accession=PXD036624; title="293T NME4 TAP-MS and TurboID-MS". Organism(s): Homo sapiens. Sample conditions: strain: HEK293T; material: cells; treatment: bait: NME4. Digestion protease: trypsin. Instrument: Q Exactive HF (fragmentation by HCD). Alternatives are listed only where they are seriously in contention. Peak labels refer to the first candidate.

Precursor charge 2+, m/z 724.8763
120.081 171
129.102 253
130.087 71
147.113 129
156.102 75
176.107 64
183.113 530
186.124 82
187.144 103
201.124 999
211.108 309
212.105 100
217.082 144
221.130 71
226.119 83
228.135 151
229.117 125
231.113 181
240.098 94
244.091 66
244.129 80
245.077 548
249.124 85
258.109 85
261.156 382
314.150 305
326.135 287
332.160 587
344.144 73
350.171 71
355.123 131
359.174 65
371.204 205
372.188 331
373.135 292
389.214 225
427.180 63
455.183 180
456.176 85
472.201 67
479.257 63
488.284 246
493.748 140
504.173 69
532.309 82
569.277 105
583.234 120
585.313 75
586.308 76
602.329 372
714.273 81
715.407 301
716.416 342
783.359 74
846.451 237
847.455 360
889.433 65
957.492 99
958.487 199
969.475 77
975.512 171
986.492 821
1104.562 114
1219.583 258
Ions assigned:
y(1)	147.113
y(5)	532.309
y(8)	889.433
y(9)	986.492
y(9)^2+	493.748
b(2)	249.124
b(3)	350.171
y(1)-H2O	129.102
y(1)-NH3	130.087
y(2)-H2O	186.124
b(2)-H2O	231.113
b(3)-H2O	332.160
a(2)	221.130
Imm-F	120.081
Peptide: FTTIPNQDSQLGK
Assignment confidence: confident
Not ruled out: none found
Formula: C63H101N17O22 | Error: +5.1 ppm | Share of listed intensity explained: 22% | Cleavages seen: 6 of 12 | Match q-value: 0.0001 | Taxon: Homo sapiens | Precursor neutral mass: 1447.738 Da | Residues whose order the peaks leave open: F1-T2, N6-D8, S9-G12
Likely co-fragmented peptide: EVDEQMLNVQNK, 2+, precursor 723.85. Ions: b(2) 229.117, y(2) 261.156, b(3) 344.144, y(3) 389.214, y(4) 488.284, y(5) 602.329, y(6) 715.407, y(7) 846.451